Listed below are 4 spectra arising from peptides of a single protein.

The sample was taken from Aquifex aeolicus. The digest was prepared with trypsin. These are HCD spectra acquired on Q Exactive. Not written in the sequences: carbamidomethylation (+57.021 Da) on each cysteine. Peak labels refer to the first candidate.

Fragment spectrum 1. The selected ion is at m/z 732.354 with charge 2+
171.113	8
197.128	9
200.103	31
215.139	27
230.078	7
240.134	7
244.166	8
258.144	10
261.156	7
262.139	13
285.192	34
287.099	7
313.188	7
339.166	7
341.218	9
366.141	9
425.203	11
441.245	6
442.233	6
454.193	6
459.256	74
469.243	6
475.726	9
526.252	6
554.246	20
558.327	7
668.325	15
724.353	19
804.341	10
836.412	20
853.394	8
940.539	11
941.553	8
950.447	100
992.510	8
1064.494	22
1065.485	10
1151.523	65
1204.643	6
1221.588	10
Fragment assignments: {"y2": 262.139, "y3": 425.203, "y4": 554.246, "y6": 724.353, "y7": 853.394, "y8": 950.447, "y8^2": 475.726, "y9": 1064.494, "y10": 1151.523, "b3": 200.103, "b4": 313.188, "a4": 285.192, "int. GI": 171.113, "int. GIS-H2O": 240.134, "int. GIS": 258.144, "int. PEGIE": 526.252}
Suggested sequence: AAGISNPEGIEYDK
Probability: 99%

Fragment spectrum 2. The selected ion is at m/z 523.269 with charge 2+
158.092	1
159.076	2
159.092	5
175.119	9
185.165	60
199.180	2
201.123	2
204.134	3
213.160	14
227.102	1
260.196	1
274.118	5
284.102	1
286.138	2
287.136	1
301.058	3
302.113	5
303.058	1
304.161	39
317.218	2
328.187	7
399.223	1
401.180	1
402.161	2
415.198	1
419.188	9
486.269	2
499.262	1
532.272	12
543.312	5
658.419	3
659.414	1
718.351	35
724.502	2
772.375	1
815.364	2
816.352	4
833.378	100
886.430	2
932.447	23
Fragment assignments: {"y1": 175.119, "y2": 304.161, "y3": 419.188, "y4": 532.272, "y5": 718.351, "y6": 833.378, "y7": 932.447, "b2": 213.160, "b3": 328.187, "y1-NH3": 158.092, "y2-NH3": 287.136, "y3-H2O": 401.180, "y3-NH3": 402.161, "y6-H2O": 815.364, "y6-NH3": 816.352, "a2": 185.165, "int. DW-CO": 274.118, "int. DW": 302.113, "int. DWI": 415.198, "immonium W": 159.092}
Suggested sequence: IVDWIDER
Probability: 99%

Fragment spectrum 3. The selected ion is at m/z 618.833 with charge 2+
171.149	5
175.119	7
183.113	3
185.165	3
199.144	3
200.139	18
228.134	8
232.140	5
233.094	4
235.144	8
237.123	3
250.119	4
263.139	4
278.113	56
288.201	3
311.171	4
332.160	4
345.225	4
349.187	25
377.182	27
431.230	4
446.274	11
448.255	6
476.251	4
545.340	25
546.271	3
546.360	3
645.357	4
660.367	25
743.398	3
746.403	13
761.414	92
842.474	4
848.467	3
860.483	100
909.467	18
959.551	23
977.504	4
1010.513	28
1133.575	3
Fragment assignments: {"y1": 175.119, "y2": 232.140, "y3": 345.225, "y4": 446.274, "y5": 545.340, "y6": 660.367, "y7": 761.414, "y8": 860.483, "y9": 959.551, "b3": 278.113, "b4": 377.182, "b5": 476.251, "y7-H2O": 743.398, "y8-H2O": 842.474, "a3": 250.119, "a4": 349.187, "a5": 448.255, "int. VV-CO": 171.149, "int. VV": 199.144, "int. YV-CO": 235.144, "int. YV": 263.139}
Suggested sequence: GGYVVTDVTLGR
Probability: 99%

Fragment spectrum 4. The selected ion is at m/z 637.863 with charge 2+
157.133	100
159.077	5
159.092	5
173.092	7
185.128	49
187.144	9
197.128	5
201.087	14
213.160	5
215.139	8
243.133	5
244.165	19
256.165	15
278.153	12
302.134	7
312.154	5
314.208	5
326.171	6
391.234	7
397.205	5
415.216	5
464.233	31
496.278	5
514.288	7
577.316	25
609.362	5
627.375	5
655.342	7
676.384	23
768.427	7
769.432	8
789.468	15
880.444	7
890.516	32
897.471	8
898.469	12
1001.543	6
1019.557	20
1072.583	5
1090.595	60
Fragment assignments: {"y2": 278.153, "y3": 464.233, "y4": 577.316, "y5": 676.384, "y6": 789.468, "y7": 890.516, "y8": 1019.557, "y9": 1090.595, "b2": 185.128, "b3": 256.165, "y8-H2O": 1001.543, "y9-H2O": 1072.583, "a2": 157.133, "int. AE-CO": 173.092, "int. TI-CO": 187.144, "int. TI-H2O": 197.128, "int. AE": 201.087, "int. IV": 213.160, "int. TI": 215.139, "int. AET": 302.134, "int. TIV": 314.208, "int. IAET": 415.216, "immonium W": 159.092}
Suggested sequence: AIAETIVLWMK
Probability: 99%
Probable co-eluting peptide: DDKPVLETIEITYFPK, 3+, precursor 636.67. Ions: y2 244.165, y3 391.234, y5 655.342, y6 768.427, y7 897.471

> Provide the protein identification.
Cytochrome b (petB, O66459).

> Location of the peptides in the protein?
IVDWIDER (7-14), AIAETIVLWMK (174-184), GGYVVTDVTLGR (185-196), AAGISNPEGIEYDK (222-235).

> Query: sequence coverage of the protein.
Of 409 residues, they cover 45 (11%).